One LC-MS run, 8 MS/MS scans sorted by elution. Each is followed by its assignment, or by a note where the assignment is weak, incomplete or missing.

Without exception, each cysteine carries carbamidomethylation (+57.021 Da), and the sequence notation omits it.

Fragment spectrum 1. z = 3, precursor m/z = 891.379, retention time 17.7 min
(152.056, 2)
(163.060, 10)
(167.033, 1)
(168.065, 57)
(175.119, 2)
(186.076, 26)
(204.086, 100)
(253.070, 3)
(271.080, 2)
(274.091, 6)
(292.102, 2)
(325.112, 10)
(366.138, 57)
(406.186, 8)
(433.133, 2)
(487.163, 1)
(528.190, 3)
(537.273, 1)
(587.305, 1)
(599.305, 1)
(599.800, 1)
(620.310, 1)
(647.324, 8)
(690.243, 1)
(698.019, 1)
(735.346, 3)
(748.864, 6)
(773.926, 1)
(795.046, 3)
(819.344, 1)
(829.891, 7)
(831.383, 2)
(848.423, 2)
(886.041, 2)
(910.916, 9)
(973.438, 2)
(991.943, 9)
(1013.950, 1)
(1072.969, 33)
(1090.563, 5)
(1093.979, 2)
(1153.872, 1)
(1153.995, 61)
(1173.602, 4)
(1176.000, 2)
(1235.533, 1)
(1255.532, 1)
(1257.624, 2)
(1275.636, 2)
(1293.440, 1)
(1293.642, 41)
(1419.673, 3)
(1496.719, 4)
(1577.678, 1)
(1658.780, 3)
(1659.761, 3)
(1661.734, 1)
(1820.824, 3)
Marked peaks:
| m/z | ion |
|---|---|
| 175.119 | y1 +R |
| 406.186 | y3 +CA |
| 735.346 | y6 +TLD |
| 848.423 | y7 +I |
| 168.065 | HexNAc-2H2O |
| 186.076 | HexNAc-H2O |
| 204.086 | HexNAc |
| 366.138 | HexHexNAc |
| 528.190 | Hex2HexNAc |
| 647.324 | Y1²⁺ |
| 748.864 | Y2²⁺ |
| 829.891 | Y3²⁺ |
| 910.916 | Y4²⁺ |
| 991.943 | Y5²⁺ |
| 1090.563 | Y0 |
| 1293.642 | Y1 |
| 1496.719 | Y2 |
| 1658.780 | Y3 |
| 1820.824 | Y4 |
Peptide: KNITLDCAR plus an N-glycan near 1582 Da; its composition is open
Probability correct: 90%

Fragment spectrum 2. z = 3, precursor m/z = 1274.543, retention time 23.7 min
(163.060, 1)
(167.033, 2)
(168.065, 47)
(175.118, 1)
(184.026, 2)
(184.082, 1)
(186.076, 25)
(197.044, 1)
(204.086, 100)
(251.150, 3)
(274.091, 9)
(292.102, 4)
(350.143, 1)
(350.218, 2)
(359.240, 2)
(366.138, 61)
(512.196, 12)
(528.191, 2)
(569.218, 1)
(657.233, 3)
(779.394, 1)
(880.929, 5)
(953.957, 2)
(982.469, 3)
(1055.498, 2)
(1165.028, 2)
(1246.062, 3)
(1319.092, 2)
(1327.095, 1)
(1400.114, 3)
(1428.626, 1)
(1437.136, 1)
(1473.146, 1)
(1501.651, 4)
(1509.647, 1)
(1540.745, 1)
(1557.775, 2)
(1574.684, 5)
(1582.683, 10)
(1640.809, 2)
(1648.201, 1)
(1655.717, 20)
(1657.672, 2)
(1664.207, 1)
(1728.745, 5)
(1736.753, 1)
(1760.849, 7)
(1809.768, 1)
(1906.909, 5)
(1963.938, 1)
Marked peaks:
| m/z | ion |
|---|---|
| 175.118 | y1 +R |
| 359.240 | y3 +AL |
| 251.150 | b2 +LH |
| 350.218 | b3 +V |
| 168.065 | HexNAc-2H2O |
| 186.076 | HexNAc-H2O |
| 204.086 | HexNAc |
| 274.091 | NeuAc-H2O |
| 292.102 | NeuAc |
| 366.138 | HexHexNAc |
| 512.196 | HexHexNAcFuc |
| 528.191 | Hex2HexNAc |
| 657.233 | HexHexNAcNeuAc |
| 779.394 | Y0²⁺ |
| 880.929 | Y1²⁺ |
| 953.957 | Y1+Fuc²⁺ |
| 982.469 | Y2²⁺ |
| 1055.498 | Y2+Fuc²⁺ |
| 1557.775 | Y0 |
| 1760.849 | Y1 |
| 1906.909 | Y1+Fuc |
| 1963.938 | Y2 |
Peptide: LHVGNYN[+2262.8143]GTAGDALR as its M+1 isotope
Probability correct: 90%

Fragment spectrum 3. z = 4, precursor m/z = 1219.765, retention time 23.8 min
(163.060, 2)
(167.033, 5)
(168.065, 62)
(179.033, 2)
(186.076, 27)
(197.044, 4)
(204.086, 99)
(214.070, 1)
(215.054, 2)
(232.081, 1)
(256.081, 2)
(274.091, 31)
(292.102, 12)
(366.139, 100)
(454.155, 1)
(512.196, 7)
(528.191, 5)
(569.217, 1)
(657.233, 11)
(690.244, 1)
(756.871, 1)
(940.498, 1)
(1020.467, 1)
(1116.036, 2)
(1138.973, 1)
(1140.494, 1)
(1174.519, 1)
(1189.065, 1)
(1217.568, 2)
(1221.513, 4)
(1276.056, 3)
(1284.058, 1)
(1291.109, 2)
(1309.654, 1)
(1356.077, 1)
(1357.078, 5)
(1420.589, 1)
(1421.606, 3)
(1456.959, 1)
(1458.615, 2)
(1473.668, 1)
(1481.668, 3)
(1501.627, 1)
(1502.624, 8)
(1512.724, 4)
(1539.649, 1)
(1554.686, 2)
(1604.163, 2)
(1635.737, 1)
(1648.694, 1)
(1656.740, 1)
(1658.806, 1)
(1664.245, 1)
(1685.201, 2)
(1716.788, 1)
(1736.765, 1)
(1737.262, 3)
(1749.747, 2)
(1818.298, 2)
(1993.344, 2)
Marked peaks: none made
Peptide: none found

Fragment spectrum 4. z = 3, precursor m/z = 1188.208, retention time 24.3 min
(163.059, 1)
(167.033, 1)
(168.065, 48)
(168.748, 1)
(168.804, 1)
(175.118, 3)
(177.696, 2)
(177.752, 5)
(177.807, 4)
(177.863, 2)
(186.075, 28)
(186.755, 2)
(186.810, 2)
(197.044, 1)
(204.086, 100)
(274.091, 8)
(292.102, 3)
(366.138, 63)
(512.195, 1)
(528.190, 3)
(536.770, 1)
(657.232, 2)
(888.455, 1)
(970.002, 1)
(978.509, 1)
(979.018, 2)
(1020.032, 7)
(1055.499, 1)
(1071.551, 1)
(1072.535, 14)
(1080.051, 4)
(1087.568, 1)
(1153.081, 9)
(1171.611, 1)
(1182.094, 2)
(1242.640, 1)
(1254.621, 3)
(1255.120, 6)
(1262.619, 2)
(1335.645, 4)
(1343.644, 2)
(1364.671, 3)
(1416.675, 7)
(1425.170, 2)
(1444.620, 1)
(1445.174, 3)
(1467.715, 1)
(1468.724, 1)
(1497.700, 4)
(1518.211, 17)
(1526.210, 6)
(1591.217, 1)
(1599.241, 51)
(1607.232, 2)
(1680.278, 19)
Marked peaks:
| m/z | ion |
|---|---|
| 175.118 | y1 +R |
| 888.455 | y9 |
| 1072.535 | y11 +PS |
| 536.770 | y11²⁺ |
| 1171.611 | y12 +V |
| 1242.640 | y13 +A |
| 1055.499 | y11-NH3 |
| 168.065 | HexNAc-2H2O |
| 186.075 | HexNAc-H2O |
| 204.086 | HexNAc |
| 366.138 | HexHexNAc |
| 512.195 | HexHexNAcFuc |
| 528.190 | Hex2HexNAc |
| 978.509 | Y0²⁺ |
| 1080.051 | Y1²⁺ |
| 1153.081 | Y1+Fuc²⁺ |
| 1254.621 | Y2+Fuc²⁺ |
| 1262.619 | Y3²⁺ |
| 1343.644 | Y4²⁺ |
| 979.018 | Y0²⁺ isotope |
| 1255.120 | Y2+Fuc²⁺ isotope |
Peptide: RANTSALAVPSPVSNSASAR with an N-glycan of about 1607 Da, composition not settled
Probability correct: 90%

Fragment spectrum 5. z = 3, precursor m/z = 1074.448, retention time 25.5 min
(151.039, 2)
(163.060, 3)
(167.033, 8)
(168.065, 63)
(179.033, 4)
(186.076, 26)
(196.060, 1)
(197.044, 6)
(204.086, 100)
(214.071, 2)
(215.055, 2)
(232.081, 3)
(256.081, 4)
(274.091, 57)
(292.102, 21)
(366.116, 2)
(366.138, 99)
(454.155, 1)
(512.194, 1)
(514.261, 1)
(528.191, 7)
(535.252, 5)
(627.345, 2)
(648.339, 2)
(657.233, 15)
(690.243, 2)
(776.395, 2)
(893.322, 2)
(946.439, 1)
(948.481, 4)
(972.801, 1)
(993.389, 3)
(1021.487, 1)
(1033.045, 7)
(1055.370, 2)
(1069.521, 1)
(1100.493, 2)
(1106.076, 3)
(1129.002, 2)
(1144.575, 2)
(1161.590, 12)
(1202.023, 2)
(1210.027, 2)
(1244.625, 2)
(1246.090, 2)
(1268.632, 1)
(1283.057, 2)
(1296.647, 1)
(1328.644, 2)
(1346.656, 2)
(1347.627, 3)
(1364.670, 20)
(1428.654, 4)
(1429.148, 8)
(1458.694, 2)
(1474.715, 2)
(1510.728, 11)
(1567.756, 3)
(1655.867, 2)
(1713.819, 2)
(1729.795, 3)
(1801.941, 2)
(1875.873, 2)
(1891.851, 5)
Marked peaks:
| m/z | ion |
|---|---|
| 535.252 | y4 |
| 648.339 | y5 +I |
| 776.395 | y6 +Q |
| 948.481 | y8 +TA |
| 514.261 | b5 |
| 627.345 | b6 +I |
| 168.065 | HexNAc-2H2O |
| 186.076 | HexNAc-H2O |
| 204.086 | HexNAc |
| 274.091 | NeuAc-H2O |
| 292.102 | NeuAc |
| 366.138 | HexHexNAc |
| 512.194 | HexHexNAcFuc |
| 528.191 | Hex2HexNAc |
| 657.233 | HexHexNAcNeuAc |
| 946.439 | Y4²⁺ |
| 1161.590 | Y0 |
| 1364.670 | Y1 |
| 1510.728 | Y1+Fuc |
| 1567.756 | Y2 |
| 1713.819 | Y2+Fuc |
| 1729.795 | Y3 |
| 1891.851 | Y4 |
Peptide: N[+2059.7349]VTAQICIDK
Probability correct: 90%

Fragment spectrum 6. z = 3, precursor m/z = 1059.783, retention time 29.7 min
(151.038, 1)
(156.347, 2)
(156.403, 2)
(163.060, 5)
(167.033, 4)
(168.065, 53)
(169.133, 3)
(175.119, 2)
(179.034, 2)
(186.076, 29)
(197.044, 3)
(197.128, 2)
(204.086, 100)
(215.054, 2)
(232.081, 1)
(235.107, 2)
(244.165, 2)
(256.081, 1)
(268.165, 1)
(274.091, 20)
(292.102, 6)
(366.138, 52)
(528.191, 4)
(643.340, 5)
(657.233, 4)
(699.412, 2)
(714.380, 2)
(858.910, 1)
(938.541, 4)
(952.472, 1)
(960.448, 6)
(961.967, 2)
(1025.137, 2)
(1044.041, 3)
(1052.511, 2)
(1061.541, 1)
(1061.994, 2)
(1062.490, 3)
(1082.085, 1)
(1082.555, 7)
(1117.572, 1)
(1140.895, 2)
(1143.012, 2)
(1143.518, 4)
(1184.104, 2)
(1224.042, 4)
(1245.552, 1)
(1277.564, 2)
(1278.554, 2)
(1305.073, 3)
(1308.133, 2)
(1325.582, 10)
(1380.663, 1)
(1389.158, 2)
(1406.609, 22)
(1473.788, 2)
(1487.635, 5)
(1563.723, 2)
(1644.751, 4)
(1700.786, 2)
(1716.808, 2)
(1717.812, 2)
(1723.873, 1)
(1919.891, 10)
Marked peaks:
| m/z | ion |
|---|---|
| 643.340 | y6 |
| 714.380 | y7 +A |
| 952.472 | y9 +TH |
| 235.107 | b2 +SF |
| 1325.582 | b12-NH3 |
| 168.065 | HexNAc-2H2O |
| 186.076 | HexNAc-H2O |
| 204.086 | HexNAc |
| 366.138 | HexHexNAc |
| 528.191 | Hex2HexNAc |
| 858.910 | Y0²⁺ |
| 960.448 | Y1²⁺ |
| 1061.994 | Y2²⁺ |
| 1143.012 | Y3²⁺ |
| 1224.042 | Y4²⁺ |
| 1305.073 | Y5²⁺ |
| 1716.808 | Y0 |
| 1919.891 | Y1 |
| 1062.490 | Y2²⁺ isotope |
| 1143.518 | Y3²⁺ isotope |
| 1717.812 | Y0 isotope |
Peptide: SFMVNWTHAPGNVEK carrying about 1461 Da of N-glycan of unsettled composition
Probability correct: 90%

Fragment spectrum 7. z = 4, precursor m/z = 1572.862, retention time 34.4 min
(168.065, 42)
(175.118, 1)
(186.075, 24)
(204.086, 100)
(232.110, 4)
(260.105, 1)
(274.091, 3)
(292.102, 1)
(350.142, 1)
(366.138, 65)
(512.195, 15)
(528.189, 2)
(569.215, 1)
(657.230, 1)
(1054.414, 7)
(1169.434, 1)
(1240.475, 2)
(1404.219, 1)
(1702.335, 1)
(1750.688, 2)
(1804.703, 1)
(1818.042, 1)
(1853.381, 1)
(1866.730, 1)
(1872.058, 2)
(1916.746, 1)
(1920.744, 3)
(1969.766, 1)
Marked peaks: none made
Peptide: none found

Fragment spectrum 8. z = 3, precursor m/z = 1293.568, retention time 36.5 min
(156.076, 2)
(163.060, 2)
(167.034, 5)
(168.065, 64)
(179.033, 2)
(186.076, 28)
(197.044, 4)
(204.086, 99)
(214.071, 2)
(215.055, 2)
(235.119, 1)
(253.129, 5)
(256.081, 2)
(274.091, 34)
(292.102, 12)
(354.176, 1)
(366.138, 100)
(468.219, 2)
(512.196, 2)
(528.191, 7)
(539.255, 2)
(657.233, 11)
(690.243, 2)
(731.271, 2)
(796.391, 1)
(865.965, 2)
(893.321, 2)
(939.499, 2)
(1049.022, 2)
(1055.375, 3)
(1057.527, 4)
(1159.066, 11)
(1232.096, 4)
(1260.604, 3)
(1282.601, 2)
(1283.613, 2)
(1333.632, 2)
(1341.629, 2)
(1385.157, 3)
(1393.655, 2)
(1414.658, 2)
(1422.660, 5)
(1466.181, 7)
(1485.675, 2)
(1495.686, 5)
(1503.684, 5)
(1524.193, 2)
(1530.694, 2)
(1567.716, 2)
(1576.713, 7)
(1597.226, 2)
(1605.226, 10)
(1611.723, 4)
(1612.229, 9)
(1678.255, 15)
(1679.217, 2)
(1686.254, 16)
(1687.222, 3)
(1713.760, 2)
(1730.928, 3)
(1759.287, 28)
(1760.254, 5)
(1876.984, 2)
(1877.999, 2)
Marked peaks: none made
Peptide: no confident match

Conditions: Cleaved with trypsin. Frag. method: HCD.